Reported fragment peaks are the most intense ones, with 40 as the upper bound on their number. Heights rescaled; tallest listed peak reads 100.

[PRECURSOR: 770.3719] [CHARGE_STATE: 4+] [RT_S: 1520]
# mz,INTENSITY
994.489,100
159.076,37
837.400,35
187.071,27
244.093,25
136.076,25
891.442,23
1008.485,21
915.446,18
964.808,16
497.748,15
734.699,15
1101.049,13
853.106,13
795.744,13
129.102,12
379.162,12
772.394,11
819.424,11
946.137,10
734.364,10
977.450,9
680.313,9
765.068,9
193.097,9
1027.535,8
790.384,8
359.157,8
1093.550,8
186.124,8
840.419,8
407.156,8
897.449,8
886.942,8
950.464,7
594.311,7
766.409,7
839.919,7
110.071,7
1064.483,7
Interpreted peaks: y9 (994.49), a2 (159.08), y17++ (837.40), b2 (187.07), b3 (244.09), Y immonium (136.08), y27+++ (891.44), y20++ (1008.49), y19++ (915.45), y29+++ (964.81), y9++ (497.75), y22+++ 13C (734.70), y22++ (1101.05), y26+++ (853.11), y24+++ (795.74), a4 (379.16), y25+++ (819.42), y22+++ (734.36), y9-NH3 (977.45), internal DTAA (359.16), y10 (1093.55), internal GK (186.12), b4 (407.16), y8 (897.45), y18++ (886.94), y5 (594.31), H immonium (110.07)
Likeliest peptide: DAGYDTAAIGKWGVGGGGQSHVPMTAGPHQR
Posterior probability: 0.99
Competing matches: n/a
PTMs: none
Error: +1.9 ppm
Share of listed intensity explained: 82%
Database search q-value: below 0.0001
Protein's organism: Akkermansia muciniphila
Observed mass: 3077.458 Da

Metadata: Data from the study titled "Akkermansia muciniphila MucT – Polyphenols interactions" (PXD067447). Material from Akkermansia muciniphila ATCC BAA-835 was analysed. Recorded for this sample: strain: MucT (ATCC BAA-835); material: cells; medium: basal medium; treatment: vehicle control; time: 12 h. The enzyme used for digestion was trypsin. Fragmentation by HCD; spectra measured on Orbitrap Exploris 480.